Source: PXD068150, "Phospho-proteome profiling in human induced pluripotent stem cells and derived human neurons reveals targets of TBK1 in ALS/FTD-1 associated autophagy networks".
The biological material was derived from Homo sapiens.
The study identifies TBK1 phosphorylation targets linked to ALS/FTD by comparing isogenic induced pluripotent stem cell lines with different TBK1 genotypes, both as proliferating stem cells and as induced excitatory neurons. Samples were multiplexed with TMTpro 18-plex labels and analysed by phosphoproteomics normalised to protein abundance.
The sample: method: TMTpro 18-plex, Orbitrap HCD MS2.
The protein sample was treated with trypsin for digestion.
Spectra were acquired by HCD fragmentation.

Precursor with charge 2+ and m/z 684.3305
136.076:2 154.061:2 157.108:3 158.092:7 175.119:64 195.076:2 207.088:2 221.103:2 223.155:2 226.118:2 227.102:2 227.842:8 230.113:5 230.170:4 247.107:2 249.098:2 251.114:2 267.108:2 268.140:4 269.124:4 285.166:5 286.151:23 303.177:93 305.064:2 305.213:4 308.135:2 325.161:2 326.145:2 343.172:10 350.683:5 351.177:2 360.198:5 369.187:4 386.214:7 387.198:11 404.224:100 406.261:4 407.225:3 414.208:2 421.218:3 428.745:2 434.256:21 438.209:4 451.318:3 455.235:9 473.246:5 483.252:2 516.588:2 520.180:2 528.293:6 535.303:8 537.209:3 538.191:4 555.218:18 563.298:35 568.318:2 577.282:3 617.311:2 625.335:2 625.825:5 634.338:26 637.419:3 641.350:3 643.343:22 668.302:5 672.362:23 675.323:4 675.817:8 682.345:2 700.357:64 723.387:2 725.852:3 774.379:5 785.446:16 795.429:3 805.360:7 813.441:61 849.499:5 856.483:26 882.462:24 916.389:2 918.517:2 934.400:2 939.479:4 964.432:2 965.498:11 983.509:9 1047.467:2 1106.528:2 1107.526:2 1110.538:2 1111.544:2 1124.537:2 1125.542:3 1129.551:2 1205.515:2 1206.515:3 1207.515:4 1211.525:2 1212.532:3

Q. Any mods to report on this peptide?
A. Yes, it carries a TMTpro tag on the N-terminus and trioxidation on C5.

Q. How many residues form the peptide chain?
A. The peptide is 8 residues long.

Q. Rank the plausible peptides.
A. (tmtpro)-EEHLC(triox)TQR
Confidence: 90%

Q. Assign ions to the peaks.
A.
- 175.12: y1
- 303.18: y2
- 404.22: y3
- 555.22: y4
- 668.30: y5
- 805.36: y6
- 934.40: y7
- 434.26: b1
- 563.30: b2
- 700.36: b3
- 813.44: b4
- 407.23: b4^2
- 964.43: b5
- 157.11: y1-H2O
- 158.09: y1-NH3
- 285.17: y2-H2O
- 286.15: y2-NH3
- 386.21: y3-H2O
- 387.20: y3-NH3
- 537.21: y4-H2O
- 538.19: y4-NH3
- 916.39: y7-H2O
- 682.35: b3-H2O
- 795.43: b4-H2O
- 1047.47: b6-H2O
- 406.26: a1
- 535.30: a2
- 672.36: a3
- 785.45: a4
- 675.32: parent-H2O^2
- 675.82: parent-NH3^2
- 230.11: int(TQ)
- 249.10: int(EH-H2O)
- 267.11: int(EH)
- 305.21: intact tag

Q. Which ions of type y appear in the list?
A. y1, y2, y3, y4, y5, y6 and y7.

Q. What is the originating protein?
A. Isoform 2 of Tropomyosin alpha-3 chain (TPM3, P06753-2), residues 229 to 236.

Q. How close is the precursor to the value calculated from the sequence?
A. Since the calculated m/z is 684.3309, the error works out to -0.5 ppm.

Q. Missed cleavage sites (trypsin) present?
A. No.